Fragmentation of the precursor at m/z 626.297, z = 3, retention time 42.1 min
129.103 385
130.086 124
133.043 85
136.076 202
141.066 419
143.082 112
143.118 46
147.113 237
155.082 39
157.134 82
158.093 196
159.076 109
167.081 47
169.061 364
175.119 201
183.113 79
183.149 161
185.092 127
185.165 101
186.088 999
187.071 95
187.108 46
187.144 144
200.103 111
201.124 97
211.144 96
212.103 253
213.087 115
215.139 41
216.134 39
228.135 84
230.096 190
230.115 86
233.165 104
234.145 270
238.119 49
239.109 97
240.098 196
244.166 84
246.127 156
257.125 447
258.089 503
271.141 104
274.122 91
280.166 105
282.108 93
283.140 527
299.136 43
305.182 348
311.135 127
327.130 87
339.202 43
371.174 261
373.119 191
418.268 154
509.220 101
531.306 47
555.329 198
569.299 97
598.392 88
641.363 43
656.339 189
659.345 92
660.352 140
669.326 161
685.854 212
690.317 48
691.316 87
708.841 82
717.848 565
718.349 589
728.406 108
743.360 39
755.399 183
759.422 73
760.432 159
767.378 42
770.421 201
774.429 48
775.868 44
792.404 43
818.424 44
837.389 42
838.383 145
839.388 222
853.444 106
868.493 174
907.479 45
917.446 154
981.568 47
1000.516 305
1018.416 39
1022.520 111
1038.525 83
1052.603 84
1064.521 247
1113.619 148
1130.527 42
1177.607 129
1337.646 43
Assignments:
mz,ion
147.113,y1+ +K
234.145,y2+ +S
305.182,y3+ +A
418.268,y4+ +L
555.329,y5+ +H
770.421,y7+ +SQ
917.446,y8+ +M(+15.99)
1064.521,y9+ +F
1177.607,y10+ +L
1337.646,y11+ +C(+57.02)
669.326,y11++
717.848,y12++ +P
186.088,b2+ +AN
257.125,b3+ +A
129.103,y1-H2O+
130.086,y1-NH3+
216.134,y2-H2O+
201.124,y4-NH3++
685.854,y12-CH4SO++
708.841,y12-H2O++
837.389,y15-H2O++
169.061,b2-NH3+
240.098,b3-NH3+
311.135,b4-NH3+
158.093,a2+
371.174,internal-PC(+57.02)L
373.119,internal-DPC(+57.02)
133.043,Imm-C(cam)
718.349,y12++ M+1
Best match: ANAADPC(+57.02)LFM(+15.99)SQHLASK
Est. probability: 0.99
Other contenders: none found
Monoisotopic mass: 1875.8608 Da
Intensity explained: 46%
Backbone bonds with an ion: 13 of 16
Measured neutral mass: 1875.869 Da
Residues whose order the peaks leave open: A1-N2, A4-D5, S11-Q12

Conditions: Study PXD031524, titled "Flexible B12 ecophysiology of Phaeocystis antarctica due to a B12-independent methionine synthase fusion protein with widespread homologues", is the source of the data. The sample was prepared from Phaeocystis antarctica. Enzyme used for proteolysis: trypsin. Acquired on Q Exactive.